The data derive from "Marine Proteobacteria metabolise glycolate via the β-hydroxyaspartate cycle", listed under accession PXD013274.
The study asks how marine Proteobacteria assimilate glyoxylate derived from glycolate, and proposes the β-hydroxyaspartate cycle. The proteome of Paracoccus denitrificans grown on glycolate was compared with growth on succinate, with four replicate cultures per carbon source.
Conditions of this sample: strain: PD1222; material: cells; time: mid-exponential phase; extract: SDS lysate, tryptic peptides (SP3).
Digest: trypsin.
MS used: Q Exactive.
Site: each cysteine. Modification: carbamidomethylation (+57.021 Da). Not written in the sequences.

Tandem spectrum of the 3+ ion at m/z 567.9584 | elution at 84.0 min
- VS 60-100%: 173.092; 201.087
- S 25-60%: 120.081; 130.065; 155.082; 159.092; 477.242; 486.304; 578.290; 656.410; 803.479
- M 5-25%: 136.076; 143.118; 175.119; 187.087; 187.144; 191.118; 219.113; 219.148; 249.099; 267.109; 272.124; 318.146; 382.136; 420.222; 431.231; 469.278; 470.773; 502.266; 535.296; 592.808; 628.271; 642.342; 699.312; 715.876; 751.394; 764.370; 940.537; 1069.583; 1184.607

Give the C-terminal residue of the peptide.
The residue is arginine (R).

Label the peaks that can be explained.
175.119 is y_1 +R | 486.304 is y_4 +PTI | 656.410 is y_6 +GL | 803.479 is y_7 +F | 940.537 is y_8 +H | 470.773 is y_8²⁺ | 1069.583 is y_9 +E | 535.296 is y_9²⁺ | 1184.607 is y_10 +D | 592.808 is y_10²⁺ | 642.342 is y_11²⁺ +V | 715.876 is y_12²⁺ +F | 751.394 is y_13²⁺ +A | 201.087 is b_2 +AE | 272.124 is b_3 +A | 469.278 is y_4-NH3 | 173.092 is a_2 | 191.118 is int. AF-CO | 219.113 is int. AF | 249.099 is int. EH-H2O | 267.109 is int. EH | 382.136 is int. DEH | 120.081 is imm. F

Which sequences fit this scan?
#1 AEAFVDEHFGLPTIR (99%)

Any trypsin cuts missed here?
It has none.

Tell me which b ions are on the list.
b2 and b3.